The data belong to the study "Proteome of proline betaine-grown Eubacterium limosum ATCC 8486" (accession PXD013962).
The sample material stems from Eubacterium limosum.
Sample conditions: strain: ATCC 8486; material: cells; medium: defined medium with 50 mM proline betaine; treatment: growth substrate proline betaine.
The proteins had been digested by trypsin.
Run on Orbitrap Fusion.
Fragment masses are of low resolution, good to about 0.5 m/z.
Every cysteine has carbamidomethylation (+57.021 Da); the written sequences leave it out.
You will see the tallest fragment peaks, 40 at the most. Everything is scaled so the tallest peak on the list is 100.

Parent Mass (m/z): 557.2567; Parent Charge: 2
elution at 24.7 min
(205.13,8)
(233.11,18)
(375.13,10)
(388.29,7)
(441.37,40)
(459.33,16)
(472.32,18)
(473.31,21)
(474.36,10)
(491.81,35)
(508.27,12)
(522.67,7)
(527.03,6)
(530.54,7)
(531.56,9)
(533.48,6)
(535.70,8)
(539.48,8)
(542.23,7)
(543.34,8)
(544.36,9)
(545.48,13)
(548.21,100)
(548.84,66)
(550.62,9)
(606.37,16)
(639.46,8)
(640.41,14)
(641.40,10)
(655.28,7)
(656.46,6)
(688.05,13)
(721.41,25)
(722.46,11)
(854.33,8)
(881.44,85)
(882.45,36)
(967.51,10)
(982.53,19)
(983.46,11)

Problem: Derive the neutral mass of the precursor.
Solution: 1112.499 Da, where the mass equals 2 times (m/z − 1.00728).

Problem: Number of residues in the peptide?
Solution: It contains 9 residues.

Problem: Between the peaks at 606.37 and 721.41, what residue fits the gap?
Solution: The gap amounts to 115.04; the matching residue is aspartate (D) at residue mass 115.03.

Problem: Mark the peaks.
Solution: 388.29 [y3 +QLK], 459.33 [y4 +A], 606.37 [y5 +F], 721.41 [y6 +D], 881.44 [y7 +C], 441.37 [y7(2+)], 982.53 [y8 +T], 491.81 [y8(2+)], 233.11 [b2 +MT], 508.27 [b4 +CD], 655.28 [b5 +F], 854.33 [b7 +AQ], 967.51 [b8 +L], 375.13 [b3-H2O], 205.13 [a2], 548.21 [precursor-H2O(2+)], 722.46 [y6+i], 882.45 [y7+i], 983.46 [y8+i]

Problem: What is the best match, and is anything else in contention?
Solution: MTCDFAQLK (prob. 99%)

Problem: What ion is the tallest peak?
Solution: For m/z 548.21, the assignment is precursor-H2O(2+): the whole peptide after loss of water.

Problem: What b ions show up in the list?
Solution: b2, b4, b5, b7 and b8.